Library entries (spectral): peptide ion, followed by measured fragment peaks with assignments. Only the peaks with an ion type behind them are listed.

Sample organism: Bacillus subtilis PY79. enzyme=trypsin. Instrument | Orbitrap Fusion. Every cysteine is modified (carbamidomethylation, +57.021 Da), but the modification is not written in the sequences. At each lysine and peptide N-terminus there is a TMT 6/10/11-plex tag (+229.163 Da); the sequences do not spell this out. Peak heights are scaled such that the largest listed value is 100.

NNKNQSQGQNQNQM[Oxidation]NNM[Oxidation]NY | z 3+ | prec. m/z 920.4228
136.076  10 (Imm-Y)
230.170  19 (cleaved tag)
243.109  11 (internal NQ)
262.086  16 (internal M[Oxidation]N)
344.214  13 (b1+)
376.128  8 (internal M[Oxidation]NN)
572.829  28 (b6++)
729.398  49 (b9++)
815.517  19 (b3+)
841.937  7 (b11-NH3++)
850.450  38 (b11++)
929.557  40 (b4+)
1029.625  34 (a5+)
1057.617  70 (b5+)
1126.638  12 (b6-H2O+)
1144.647  9 (b6+)
1244.713  30 (a7+)
1254.696  18 (b7-H2O+)
1272.704  85 (b7+)
1311.714  12 (b8-H2O+)
1329.732  57 (b8+)
1440.764  8 (b9-NH3+)
1554.806  40 (b10-NH3+)
1571.832  100 (b10+)
1796.908  41 (b12-NH3+)
1813.933  86 (b12+)
ID confidence: very strong

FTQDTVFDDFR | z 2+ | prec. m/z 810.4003
120.081  24 (Imm-F)
175.120  24 (y1+)
230.171  78 (cleaved tag)
305.162  12 (y2-NH3+)
322.189  100 (y2+)
345.142  4 (internal TQD)
349.245  11 (a1+)
377.240  15 (b1+)
378.131  6 (internal FDD)
420.190  3 (y3-NH3+)
437.216  17 (y3+)
450.294  4 (a2+)
478.288  8 (b2+)
552.244  3 (y4+)
578.352  3 (a3+)
606.348  7 (b3+)
721.375  36 (b4+)
794.428  4 (a5+)
804.412  6 (b5-H2O+)
822.423  23 (b5+)
893.493  6 (a6+)
899.429  20 (y7+)
903.480  3 (b6-H2O+)
921.486  10 (b6+)
1014.459  3 (y8+)
1183.585  6 (b8+)
1243.562  7 (y10+)
1298.612  10 (b9+)
ID confidence: very strong

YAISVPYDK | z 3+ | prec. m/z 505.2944
136.076  15 (Imm-Y)
230.171  70 (cleaved tag)
233.129  28 (internal PY-CO)
261.124  5 (internal PY)
359.250  2 (y1-NH3+)
365.240  8 (a1+)
376.152  3 (internal PYD)
376.277  100 (y1+)
393.235  26 (b1+)
436.277  9 (a2+)
464.272  67 (b2+)
491.304  69 (y2+)
549.362  10 (a3+)
577.357  58 (b3+)
636.394  10 (a4+)
646.379  86 (b4-H2O+)
654.368  87 (y3+)
664.389  93 (b4+)
735.463  9 (a5+)
745.448  13 (b5-H2O+)
751.421  70 (y4+)
763.458  11 (b5+)
ID confidence: very strong

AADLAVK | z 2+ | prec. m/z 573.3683
230.171  40 (cleaved tag)
273.213  6 (a1+)
300.156  2 (internal ADL)
301.208  8 (b1+)
344.250  2 (a2+)
371.193  2 (internal ADLA)
372.245  5 (b2+)
376.277  25 (y1+)
475.345  10 (y2+)
487.273  35 (b3+)
546.383  9 (y3+)
600.357  13 (b4+)
643.400  2 (a5+)
659.467  16 (y4+)
671.395  22 (b5+)
742.469  3 (a6+)
770.465  12 (b6+)
774.495  4 (y5+)
845.532  6 (y6+)
1145.733  100 (precursor+)
ID confidence: very strong

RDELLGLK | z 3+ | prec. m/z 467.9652
193.640  4 (b1++)
230.171  44 (cleaved tag)
372.218  7 (b4++)
376.277  80 (y1+)
484.274  13 (b2-NH3+)
489.362  16 (y2+)
501.300  36 (b2+)
513.812  5 (b7++)
546.384  64 (y3+)
602.349  38 (a3+)
613.317  39 (b3-NH3+)
630.344  69 (b3+)
659.469  19 (y4+)
715.433  23 (a4+)
726.402  25 (b4-NH3+)
743.429  10 (b4+)
772.553  7 (y5+)
828.518  29 (a5+)
839.486  6 (b5-NH3+)
856.513  14 (b5+)
885.539  5 (a6+)
896.508  10 (b6-NH3+)
901.596  4 (y6+)
913.534  31 (b6+)
998.623  21 (a7+)
1026.615  5 (b7+)
1401.888  100 (precursor+)
ID confidence: very strong